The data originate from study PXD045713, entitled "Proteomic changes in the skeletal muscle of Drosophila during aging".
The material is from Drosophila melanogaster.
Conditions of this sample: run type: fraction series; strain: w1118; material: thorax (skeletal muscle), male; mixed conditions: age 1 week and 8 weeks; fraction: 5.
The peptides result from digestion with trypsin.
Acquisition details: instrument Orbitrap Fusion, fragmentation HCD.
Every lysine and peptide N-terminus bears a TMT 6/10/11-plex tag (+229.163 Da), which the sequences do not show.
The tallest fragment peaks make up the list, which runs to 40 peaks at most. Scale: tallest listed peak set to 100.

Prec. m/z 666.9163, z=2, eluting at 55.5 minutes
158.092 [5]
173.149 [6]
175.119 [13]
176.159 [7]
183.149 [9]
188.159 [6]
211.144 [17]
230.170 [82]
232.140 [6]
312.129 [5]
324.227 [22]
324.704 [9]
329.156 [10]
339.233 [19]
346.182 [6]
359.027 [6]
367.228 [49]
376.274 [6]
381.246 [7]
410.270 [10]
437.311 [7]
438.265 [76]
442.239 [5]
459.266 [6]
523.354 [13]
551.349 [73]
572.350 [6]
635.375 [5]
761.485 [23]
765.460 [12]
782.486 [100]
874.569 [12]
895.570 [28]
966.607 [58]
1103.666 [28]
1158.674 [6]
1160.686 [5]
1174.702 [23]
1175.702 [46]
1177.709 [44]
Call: HAIPIIINGR
ID confidence: firm, 99%
Mods: only the fixed ones | Calculated monoisotopic mass: 1331.8240 Da | Error: -4.5 ppm | Explained intensity: 77% | Cleavages seen: 8 of 9 | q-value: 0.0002 | Observed mass: 1331.818 Da
Fragment annotation: 158.092 [y1-NH3]; 175.119 [y1]; 183.149 [IP-CO internal]; 211.144 [IP internal]; 230.170 [tag ion]; 232.140 [y2]; 324.227 [IPI internal]; 329.156 [y3-NH3]; 339.233 [a1]; 346.182 [y3]; 367.228 [b1]; 381.246 [b5^2]; 410.270 [a2]; 437.311 [IPII internal]; 438.265 [b2]; 442.239 [y4-NH3]; 459.266 [y4]; 523.354 [a3]; 551.349 [b3]; 572.350 [y5]; 761.485 [b5]; 765.460 [y7-NH3]; 782.486 [y7]; 874.569 [b6]; 895.570 [y8]; 966.607 [y9]